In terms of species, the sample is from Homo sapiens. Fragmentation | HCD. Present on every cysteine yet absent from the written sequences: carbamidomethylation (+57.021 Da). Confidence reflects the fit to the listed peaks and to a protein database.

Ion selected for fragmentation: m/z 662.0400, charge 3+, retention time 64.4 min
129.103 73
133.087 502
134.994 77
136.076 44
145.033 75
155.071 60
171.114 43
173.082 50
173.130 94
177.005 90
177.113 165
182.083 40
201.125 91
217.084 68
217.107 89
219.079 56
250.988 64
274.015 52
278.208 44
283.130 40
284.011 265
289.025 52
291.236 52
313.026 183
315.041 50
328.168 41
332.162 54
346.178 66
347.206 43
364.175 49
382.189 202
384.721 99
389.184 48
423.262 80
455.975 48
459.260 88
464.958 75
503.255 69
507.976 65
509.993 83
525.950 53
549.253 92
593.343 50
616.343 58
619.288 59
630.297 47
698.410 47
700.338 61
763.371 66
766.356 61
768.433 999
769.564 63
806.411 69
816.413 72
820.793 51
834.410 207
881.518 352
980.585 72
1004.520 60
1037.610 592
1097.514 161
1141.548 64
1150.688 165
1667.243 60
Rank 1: SGVWFVASIGVILTMLYK (strong)
Mods: none; Chemical formula: C96H150N20O23S; Theoretical neutral mass: 1983.0903 Da
Interpreted peaks: [(768.433, "y6"), (1037.610, "y9"), (881.518, "y7"), (834.410, "b8"), (1150.688, "y10"), (384.721, "y6++"), (423.262, "y3"), (129.103, "y1-H2O"), (980.585, "y8"), (816.413, "b8-H2O"), (346.178, "internal LTM"), (1004.520, "b10"), (136.076, "Imm-Y"), (328.168, "internal LTM-H2O")]